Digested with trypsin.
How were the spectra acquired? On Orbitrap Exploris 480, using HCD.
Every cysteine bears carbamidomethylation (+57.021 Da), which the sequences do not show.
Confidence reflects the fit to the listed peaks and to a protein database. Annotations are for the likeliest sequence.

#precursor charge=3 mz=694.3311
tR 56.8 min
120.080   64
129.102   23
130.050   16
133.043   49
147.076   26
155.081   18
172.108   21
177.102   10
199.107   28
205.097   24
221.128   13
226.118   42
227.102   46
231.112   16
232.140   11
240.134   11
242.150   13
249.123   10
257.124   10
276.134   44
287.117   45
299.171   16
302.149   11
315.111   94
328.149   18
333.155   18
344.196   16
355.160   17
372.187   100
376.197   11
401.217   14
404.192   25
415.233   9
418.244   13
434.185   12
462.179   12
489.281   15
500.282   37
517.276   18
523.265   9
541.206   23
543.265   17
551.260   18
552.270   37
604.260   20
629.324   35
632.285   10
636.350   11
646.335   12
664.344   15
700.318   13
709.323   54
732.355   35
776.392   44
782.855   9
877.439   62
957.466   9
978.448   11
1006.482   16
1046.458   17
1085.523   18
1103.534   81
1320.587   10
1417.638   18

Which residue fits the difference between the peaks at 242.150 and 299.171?
The step is 57.021; glycine (G) has residue mass 57.021 and matches it.

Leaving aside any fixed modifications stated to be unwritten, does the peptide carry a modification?
The answer is no.

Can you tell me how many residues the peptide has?
The peptide has 19 residues.

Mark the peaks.
147.08: y1, 372.19: y3, 500.28: y4, 629.32: y5, 776.39: y6, 877.44: y7, 1006.48: y8, 1103.53: y9, 552.27: y9^2+, 632.29: y10^2+, 1320.59: y11, 1417.64: y12, 709.32: y12^2+, 782.86: y13^2+, 242.15: b3, 299.17: b4, 517.28: b6, 664.34: b7, 978.45: b10, 130.05: y1-NH3, 257.12: y2-H2O, 355.16: y3-NH3, 1085.52: y9-H2O, 543.27: y9-H2O^2+, 700.32: y12-H2O^2+, 646.34: b7-H2O, 489.28: a6, 636.35: a7, 155.08: internal PG, 177.10: internal GF-CO, 199.11: internal PE-CO, 205.10: internal GF, 221.13: internal TF-CO, 226.12: internal PQ, 227.10: internal PE, 231.11: internal TF-H2O, 249.12: internal TF, 276.13: internal GFA, 302.15: internal FPG, 315.11: internal PGC, 328.15: internal PET, 462.18: internal FPGC, 541.21: internal PGCPE, 604.26: internal PETFE, 732.36: internal PETFEK, 120.08: imm. F, 133.04: imm. C(cam)

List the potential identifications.
GAIGFAFPGCPETFEKPQQ (confidence 99%)

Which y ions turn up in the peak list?
y1, y3, y4, y5, y6, y7, y8, y9, y10, y11, y12 and y13.

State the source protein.
Glycinin G5 (GY5, P04347, Glycine max), residues 100 to 118; it is shared, with other genes numbering 1.

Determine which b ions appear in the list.
b3, b4, b6, b7 and b10.

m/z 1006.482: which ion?
The m/z 1006.482 peak is y8, meaning the last 8 residues (ETFEKPQQ), charge 1+.